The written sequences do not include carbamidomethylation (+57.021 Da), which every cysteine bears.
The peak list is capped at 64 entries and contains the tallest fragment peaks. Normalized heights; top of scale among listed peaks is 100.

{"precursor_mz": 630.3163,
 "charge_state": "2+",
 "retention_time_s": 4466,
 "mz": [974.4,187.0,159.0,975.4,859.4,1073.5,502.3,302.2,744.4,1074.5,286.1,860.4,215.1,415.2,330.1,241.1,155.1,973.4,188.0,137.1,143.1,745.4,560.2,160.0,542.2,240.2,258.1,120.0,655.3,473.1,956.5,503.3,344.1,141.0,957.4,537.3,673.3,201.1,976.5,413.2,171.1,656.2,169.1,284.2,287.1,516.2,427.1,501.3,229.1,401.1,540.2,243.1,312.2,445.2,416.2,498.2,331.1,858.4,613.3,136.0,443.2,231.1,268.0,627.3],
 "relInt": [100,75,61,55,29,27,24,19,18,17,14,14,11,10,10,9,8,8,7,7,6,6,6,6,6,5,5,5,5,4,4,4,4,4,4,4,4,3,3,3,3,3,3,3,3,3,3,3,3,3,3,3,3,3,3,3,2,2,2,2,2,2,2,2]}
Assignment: DAVDDLESLFK[Label:13C(6)15N(2)]
Reliability: 99%
Formula: C49[13C]6H86N10[15N]2O21 | Error: +0.6 ppm | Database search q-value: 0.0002 | Taxon: Saccharomyces cerevisiae
Explained peaks:
y1+ +K[Label:13C(6)15N(2)] 155.1
y2+ +F 302.2
y3+ +L 415.2
y4+ +S 502.3
y6+ +LE 744.4
y7+ +D 859.4
y8+ +D 974.4
y9+ +V 1073.5
y9++ 537.3
b2+ +DA 187.0
b3+ +V 286.1
b4+ +D 401.1
b5+ +D 516.2
y1-H2O+ 137.1
y2-H2O+ 284.2
y5-H2O+ 613.3
y8-H2O+ 956.5
b2-H2O+ 169.1
b3-H2O+ 268.0
b5-H2O+ 498.2
a2+ 159.0
a3+ 258.1
imm. F 120.0
y3+ isotope 416.2
y4+ isotope 503.3
y6+ isotope 745.4
y7+ isotope 860.4
y8+ isotope 975.4
y9+ isotope 1074.5

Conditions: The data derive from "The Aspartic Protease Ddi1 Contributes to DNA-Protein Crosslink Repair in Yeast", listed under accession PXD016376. Sample source (organism): Saccharomyces cerevisiae. Recorded for this sample: material: chromatin fraction. Proteins were cut into peptides with trypsin. The peptide ions were fragmented by HCD; the mass spectrometer was Orbitrap Fusion. Expect fragment mass errors of up to 0.5 m/z.